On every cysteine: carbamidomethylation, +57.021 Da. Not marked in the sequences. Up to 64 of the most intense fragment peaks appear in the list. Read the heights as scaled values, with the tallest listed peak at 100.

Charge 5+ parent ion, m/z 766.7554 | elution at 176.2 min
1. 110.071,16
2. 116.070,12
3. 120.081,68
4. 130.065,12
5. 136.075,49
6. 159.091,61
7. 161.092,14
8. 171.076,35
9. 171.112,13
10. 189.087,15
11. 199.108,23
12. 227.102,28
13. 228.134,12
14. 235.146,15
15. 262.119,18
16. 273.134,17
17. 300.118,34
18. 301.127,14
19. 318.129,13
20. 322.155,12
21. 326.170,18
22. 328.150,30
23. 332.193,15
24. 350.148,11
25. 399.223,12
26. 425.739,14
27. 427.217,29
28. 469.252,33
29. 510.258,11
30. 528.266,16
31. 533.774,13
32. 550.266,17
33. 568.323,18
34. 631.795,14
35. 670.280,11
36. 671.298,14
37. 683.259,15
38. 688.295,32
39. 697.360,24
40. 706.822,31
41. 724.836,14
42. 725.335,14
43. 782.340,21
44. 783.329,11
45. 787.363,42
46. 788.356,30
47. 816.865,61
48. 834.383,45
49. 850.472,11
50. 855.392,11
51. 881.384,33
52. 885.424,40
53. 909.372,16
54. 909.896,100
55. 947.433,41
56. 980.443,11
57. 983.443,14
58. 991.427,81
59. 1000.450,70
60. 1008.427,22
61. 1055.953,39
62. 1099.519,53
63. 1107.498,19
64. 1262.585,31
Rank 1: no confident match
Measured neutral mass: 3828.741 Da

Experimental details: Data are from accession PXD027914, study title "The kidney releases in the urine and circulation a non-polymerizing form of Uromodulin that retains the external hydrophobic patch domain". Origin (species): Homo sapiens. Sample details: material: urine; method: Orbitrap Exploris 480, FAIMS 3 compensation voltages, 180 min gradient. Protein cleavage by trypsin. Frag. method: HCD.